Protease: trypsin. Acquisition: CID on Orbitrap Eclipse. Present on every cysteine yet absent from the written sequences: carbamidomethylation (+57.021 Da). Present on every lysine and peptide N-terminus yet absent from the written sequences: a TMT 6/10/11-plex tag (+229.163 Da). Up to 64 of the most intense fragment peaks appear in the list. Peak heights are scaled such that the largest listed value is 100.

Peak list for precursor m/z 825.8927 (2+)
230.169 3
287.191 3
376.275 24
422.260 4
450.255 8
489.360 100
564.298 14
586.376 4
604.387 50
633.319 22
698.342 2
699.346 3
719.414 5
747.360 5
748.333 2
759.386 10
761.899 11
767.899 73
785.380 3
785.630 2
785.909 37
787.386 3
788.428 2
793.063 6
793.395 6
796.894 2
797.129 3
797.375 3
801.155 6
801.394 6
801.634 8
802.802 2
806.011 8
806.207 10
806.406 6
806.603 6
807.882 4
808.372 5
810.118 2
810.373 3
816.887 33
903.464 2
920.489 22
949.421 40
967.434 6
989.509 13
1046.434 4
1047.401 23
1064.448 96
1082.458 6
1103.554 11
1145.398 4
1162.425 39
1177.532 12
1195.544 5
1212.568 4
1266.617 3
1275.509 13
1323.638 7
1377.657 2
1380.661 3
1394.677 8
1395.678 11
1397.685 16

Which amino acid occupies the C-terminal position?
Lysine (K)

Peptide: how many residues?
The peptide is 10 residues long.

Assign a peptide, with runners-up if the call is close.
GYNS[Phospho]NSDDIK
Confidence: 99%
Runners-up: none

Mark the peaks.
- y2, 489.360
- b8-H3PO4, 1064.448
- y3, 604.387
- b7-H3PO4, 949.421
- b8, 1162.425
- p-H2O^2, 816.887
- y1, 376.275
- b7, 1047.401
- y6, 920.489
- b4-H3PO4, 633.319
- b3, 564.298
- b9, 1275.509
- y7-H3PO4, 989.509
- b9-H3PO4, 1177.532
- y8-H3PO4, 1103.554
- b2, 450.255
- b5-H3PO4, 747.360
- y4, 719.414
- y3-H2O, 586.376
- b8-NH3, 1145.398
- a2, 422.260
- y9-H3PO4, 1266.617
- cleaved tag, 230.169
- b1, 287.191
- y6-NH3, 903.464
- y5-H2O, 788.428

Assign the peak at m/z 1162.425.
m/z 1162.425 corresponds to b8, i.e. the first 8 residues (GYNSNSDD), charge 1+.

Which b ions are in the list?
b1, b2, b3, b7, b8 and b9.